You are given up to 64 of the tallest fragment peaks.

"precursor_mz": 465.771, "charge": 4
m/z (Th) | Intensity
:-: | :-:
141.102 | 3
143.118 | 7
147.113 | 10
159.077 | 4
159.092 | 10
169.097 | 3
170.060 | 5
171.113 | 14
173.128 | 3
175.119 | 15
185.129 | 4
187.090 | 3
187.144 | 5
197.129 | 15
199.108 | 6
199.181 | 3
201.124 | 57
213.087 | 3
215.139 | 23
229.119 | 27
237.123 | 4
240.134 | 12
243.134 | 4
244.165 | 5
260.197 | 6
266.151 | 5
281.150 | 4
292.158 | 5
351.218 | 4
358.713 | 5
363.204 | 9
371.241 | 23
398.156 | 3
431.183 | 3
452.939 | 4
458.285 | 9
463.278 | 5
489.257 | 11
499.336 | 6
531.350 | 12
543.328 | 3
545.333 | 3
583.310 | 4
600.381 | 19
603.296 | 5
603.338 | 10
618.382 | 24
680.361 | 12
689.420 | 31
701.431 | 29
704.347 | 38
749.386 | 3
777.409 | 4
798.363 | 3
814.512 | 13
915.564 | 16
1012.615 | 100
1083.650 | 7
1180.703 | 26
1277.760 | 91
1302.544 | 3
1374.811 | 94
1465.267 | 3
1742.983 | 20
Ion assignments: 175.12 is y1 +R, 371.24 is y3 +PV, 499.34 is y4 +K, 600.38 is y5 +T, 701.43 is y6 +T, 351.22 is y6(2+), 814.51 is y7 +I, 915.56 is y8 +T, 458.29 is y8(2+), 1012.62 is y9 +P, 1083.65 is y10 +A, 1180.70 is y11 +P, 1277.76 is y12 +P, 1374.81 is y13 +P, 229.12 is b2 +VE, 583.31 is b5 +EKP, 292.16 is b5(2+), 680.36 is b6 +P, 777.41 is b7 +P, 1742.98 is y16-H2O, 201.12 is a2, 141.10 is internal PA-CO, 169.10 is internal PA, 171.11 is internal PT-CO, 187.14 is internal TI-CO, 197.13 is internal PV, 199.11 is internal PT, 215.14 is internal TI, 266.15 is internal PPA, 363.20 is internal PPPA
Likeliest peptide: VEEKPPPAPTITTKPVR
Certainty: confident, 99%
Modifications: none | Matched intensity: 72% | Species: Mus musculus | Neutral mass: 1859.055 Da | Residues whose order the peaks leave open: V1-E2, E3-K4, P15-V16

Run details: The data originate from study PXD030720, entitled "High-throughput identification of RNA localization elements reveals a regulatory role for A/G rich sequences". The material is from Mus musculus. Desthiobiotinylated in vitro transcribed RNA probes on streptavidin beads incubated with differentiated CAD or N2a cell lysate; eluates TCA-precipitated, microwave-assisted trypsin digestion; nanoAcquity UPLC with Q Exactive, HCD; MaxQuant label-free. Experimental condition: material: RNA pull-down eluate from differentiated neuronal cell lysate; extract: desthiobiotinylated RNA affinity purification. Proteins were subjected to digestion with trypsin. Instrument: Q Exactive HF. Multiply charged fragments may be listed at their singly charged m/z, since the data were charge-deconvoluted.